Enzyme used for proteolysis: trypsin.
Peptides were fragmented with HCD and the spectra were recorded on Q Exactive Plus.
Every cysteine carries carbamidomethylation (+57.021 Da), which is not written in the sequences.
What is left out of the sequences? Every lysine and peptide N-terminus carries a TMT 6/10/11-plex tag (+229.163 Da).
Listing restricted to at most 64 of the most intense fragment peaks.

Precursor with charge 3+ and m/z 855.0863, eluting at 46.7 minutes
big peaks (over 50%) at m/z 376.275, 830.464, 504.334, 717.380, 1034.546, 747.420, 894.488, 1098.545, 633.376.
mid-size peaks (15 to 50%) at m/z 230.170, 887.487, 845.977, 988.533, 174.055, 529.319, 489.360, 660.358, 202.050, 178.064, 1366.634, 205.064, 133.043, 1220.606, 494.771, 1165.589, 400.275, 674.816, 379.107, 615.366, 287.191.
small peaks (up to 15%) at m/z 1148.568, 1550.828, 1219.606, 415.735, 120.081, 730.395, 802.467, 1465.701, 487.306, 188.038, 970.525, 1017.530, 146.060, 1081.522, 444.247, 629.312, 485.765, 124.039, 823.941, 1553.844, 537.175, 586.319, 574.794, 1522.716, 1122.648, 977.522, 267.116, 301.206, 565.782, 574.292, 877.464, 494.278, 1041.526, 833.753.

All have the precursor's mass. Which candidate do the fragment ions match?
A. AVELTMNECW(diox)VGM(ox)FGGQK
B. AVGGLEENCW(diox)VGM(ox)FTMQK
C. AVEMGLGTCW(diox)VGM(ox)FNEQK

C, that is, AVEMGLGTCW(diox)VGM(ox)FNEQK.

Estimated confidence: very likely
Ion assignments: {"y1": 376.28, "y2": 504.33, "y3": 633.38, "y4": 747.42, "y5": 894.49, "y6": 1041.53, "y7": 1098.55, "b1": 301.21, "b2": 400.28, "b3": 529.32, "b4": 660.36, "b5": 717.38, "b6": 830.46, "b7": 887.49, "b8": 988.53, "b9": 1148.57, "b10": 1366.63, "b11": 1465.70, "b12": 1522.72, "y2-NH3": 487.31, "y3-H2O": 615.37, "y4-NH3": 730.40, "y5-NH3": 877.46, "y6-CH4SO": 977.52, "y7-CH4SO": 1034.55, "y7-NH3": 1081.52, "b8-H2O": 970.53, "a6": 802.47, "prec-CH4SO+++": 833.75, "internal GM(ox)": 205.06, "internal CW(diox)": 379.11, "internal GTCW(diox)": 537.18, "F immonium": 120.08, "C(cam) immonium": 133.04, "whole tag": 230.17}